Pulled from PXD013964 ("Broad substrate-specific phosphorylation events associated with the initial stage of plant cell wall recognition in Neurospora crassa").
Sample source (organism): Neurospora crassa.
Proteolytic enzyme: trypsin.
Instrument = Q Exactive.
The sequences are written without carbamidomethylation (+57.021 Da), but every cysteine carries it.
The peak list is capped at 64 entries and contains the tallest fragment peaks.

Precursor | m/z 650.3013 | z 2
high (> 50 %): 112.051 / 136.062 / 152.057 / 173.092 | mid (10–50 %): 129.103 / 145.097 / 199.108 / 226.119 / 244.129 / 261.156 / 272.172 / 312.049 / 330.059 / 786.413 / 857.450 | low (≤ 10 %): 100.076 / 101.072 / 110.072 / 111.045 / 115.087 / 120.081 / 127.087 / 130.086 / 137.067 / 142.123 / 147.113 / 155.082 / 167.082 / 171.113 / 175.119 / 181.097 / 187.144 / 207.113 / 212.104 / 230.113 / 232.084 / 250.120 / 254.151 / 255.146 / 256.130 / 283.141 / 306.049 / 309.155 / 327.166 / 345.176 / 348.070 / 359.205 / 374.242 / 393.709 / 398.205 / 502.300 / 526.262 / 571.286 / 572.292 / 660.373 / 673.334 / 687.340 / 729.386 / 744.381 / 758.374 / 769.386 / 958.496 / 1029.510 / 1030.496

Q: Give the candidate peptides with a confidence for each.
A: TAATAGS(+79.97)GTQLNK
ID confidence: strong

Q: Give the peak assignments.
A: 101.07 Imm-Q; 129.10 y1-H2O; 130.09 y1-NH3; 145.10 a2; 147.11 y1; 155.08 b2-H2O; 173.09 b2; 212.10 int TAG-H2O; 226.12 b3-H2O; 230.11 int TAG; 244.13 b3; 261.16 y2; 327.17 b4-H2O; 345.18 b4; 374.24 y3; 393.71 y8-H3PO4++; 398.21 b5-H2O; 502.30 y4; 660.37 y6; 729.39 y7-H3PO4; 786.41 y8-H3PO4; 857.45 y9-H3PO4; 958.50 y10-H3PO4